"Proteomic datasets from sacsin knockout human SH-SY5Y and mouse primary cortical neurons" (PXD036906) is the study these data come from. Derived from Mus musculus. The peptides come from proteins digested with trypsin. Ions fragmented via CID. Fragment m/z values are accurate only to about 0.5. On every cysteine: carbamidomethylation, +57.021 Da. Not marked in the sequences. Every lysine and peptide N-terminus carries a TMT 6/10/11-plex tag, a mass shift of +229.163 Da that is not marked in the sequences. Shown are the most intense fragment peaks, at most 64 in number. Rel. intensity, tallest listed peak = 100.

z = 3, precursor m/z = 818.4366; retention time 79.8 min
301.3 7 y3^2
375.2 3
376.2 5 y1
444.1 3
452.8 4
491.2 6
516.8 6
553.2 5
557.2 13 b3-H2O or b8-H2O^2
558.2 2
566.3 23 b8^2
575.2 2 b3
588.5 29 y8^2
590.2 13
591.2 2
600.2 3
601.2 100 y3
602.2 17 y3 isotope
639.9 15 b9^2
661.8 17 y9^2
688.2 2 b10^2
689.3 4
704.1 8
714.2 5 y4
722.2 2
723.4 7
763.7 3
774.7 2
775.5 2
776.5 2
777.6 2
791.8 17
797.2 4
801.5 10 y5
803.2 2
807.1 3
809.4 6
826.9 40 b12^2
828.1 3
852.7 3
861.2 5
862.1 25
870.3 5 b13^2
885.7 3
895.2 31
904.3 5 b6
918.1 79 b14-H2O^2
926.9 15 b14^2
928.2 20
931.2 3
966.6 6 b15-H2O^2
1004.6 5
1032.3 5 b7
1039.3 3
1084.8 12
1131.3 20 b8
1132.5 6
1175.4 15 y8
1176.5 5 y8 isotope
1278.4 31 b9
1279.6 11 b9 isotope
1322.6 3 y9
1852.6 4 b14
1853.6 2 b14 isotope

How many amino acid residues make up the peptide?
17 amino acid residues.

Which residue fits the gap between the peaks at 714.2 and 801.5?
Gap of 87.3 observed, consistent with residue mass 87.0 for serine (S).

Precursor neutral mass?
Evaluating 3 × (m/z − 1.00728) gives 2452.288 Da.

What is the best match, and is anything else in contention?
ETDTDIQVFPNYSIPQK
Confidence: 99%
Next best: -

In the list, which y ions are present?
y1, y3, y4, y5, y8 and y9.

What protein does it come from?
tRNA (guanine(27)-N(2))-dimethyltransferase (Trmt1l, A2RSY6), residues 228 to 244.

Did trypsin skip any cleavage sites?
No site was missed.

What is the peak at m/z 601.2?
Ion: y3. m/z: 601.2. Corresponds to the last 3 residues (PQK), charge 1+.